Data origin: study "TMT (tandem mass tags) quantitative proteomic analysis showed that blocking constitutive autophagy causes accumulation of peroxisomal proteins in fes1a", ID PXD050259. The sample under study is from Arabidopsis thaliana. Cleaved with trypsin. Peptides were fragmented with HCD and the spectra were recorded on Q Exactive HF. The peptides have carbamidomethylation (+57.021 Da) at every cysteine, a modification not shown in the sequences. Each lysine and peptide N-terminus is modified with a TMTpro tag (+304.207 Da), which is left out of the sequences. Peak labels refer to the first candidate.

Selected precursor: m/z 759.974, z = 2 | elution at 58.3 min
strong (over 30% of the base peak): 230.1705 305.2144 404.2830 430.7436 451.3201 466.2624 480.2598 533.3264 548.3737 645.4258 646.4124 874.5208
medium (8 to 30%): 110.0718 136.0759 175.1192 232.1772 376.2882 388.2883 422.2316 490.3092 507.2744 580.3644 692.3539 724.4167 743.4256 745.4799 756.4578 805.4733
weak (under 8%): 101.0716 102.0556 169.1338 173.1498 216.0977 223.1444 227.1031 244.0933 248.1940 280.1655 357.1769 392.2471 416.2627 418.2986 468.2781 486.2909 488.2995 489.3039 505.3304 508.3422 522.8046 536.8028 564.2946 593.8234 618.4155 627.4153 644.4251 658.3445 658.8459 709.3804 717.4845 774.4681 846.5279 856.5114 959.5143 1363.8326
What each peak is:
- 102.06: Imm-E
- 227.10: int. EP
- 305.21: intact tag
- 376.29: a1
- 404.28: b1
- 451.32: y1
- 505.33: a2
- 533.33: b2
- 548.37: y2
- 618.42: a3
- 627.42: y3-H2O
- 645.43: y3
- 646.41: b3
- 717.48: a4
- 745.48: b4
- 756.46: y4-H2O
- 774.47: y4
- 846.53: a5
- 856.51: b5-H2O
- 874.52: b5
Proposed peptide: VELVEPPK
P(correct): 99%
Elemental formula: C58[13C]14H121N11[15N]4O19; Intensity explained: 50%; Cleavages seen: 7 of 7; Precursor neutral mass: 1517.933 Da; Order not fixed by the main ion series: none